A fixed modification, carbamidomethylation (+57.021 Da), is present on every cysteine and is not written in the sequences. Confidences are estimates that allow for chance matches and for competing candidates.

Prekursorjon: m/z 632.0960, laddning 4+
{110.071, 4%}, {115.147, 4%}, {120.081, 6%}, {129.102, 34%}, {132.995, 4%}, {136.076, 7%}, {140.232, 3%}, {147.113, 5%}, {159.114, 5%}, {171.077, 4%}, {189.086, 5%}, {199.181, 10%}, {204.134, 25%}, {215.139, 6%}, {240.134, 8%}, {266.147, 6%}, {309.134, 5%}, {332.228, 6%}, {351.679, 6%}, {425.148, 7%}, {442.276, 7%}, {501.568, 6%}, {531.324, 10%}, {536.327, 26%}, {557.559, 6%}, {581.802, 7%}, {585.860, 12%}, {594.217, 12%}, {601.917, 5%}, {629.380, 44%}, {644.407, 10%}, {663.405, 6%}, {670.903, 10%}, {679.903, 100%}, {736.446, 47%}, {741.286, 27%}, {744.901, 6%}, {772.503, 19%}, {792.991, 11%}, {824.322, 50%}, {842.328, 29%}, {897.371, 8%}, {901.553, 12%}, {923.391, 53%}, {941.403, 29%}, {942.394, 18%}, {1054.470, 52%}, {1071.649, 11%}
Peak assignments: y1 147.113, y2 204.134, y3 332.228, y5 531.324, y6 644.407, y7 772.503, y8 901.553, y10 1071.649, y10++ 536.327, y11++ 585.860, y12++ 629.380, y13++ 679.903, y14++ 736.446, y15++ 792.991, b5 594.217, b6 741.286, b7 842.328, b8 941.403, b9 1054.470, y1-H2O 129.102, y8-H2O++ 442.276, y13-H2O++ 670.903, b7-H2O 824.322, b8-H2O 923.391, TS-H2O internal 171.077, TS internal 189.086, IT internal 215.139, imm(H) 110.071, imm(F) 120.081
Best candidate: [Gln->pyro-Glu]-QDETHFTVIITSVGLEKLAQKGK
Est. probability: 0.99
Molecular formula: C113H185N29O36; Mass error: +0.5 ppm; Backbone bonds with an ion: 16 of 22; Precursor neutral mass: 2524.355 Da; Order not fixed by the main ion series: Q1-H5, G14-L15, A19-Q20

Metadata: The sample analysed here came from Homo sapiens. The peptides come from proteins digested with trypsin. The method of fragmentation was HCD.